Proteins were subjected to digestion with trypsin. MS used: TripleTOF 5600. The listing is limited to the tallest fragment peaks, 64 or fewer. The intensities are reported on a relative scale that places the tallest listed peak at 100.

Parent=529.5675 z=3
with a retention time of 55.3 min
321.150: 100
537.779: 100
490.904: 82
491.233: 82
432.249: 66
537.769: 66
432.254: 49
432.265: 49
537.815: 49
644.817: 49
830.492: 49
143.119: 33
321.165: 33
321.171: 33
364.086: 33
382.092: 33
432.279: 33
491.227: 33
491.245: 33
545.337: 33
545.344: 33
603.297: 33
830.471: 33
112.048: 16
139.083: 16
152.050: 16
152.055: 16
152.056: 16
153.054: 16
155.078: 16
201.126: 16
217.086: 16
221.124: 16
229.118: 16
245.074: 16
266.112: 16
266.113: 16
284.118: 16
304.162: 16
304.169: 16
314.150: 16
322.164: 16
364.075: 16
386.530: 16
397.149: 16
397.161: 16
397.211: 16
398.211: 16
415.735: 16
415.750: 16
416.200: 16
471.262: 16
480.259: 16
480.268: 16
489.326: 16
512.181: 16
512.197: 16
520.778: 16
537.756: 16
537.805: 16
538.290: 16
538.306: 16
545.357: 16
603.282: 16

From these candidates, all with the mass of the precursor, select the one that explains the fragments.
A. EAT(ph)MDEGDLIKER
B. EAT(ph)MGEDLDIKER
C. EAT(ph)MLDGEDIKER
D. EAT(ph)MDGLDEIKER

A, EAT(ph)MDEGDLIKER. The matched b and y ions number 8 for A, 5 for B, 5 for C and 6 for D.

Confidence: 99%
Assigned peaks: y2 at 304.162, b3-H2O at 364.086, y7 2+ at 415.735, y3 at 432.254, y8-H2O 2+ at 471.262, y8 2+ at 480.259, y9 2+ at 537.779, y4 at 545.337, y10 2+ at 603.297, y11-H3PO4 2+ at 644.817, y7 at 830.471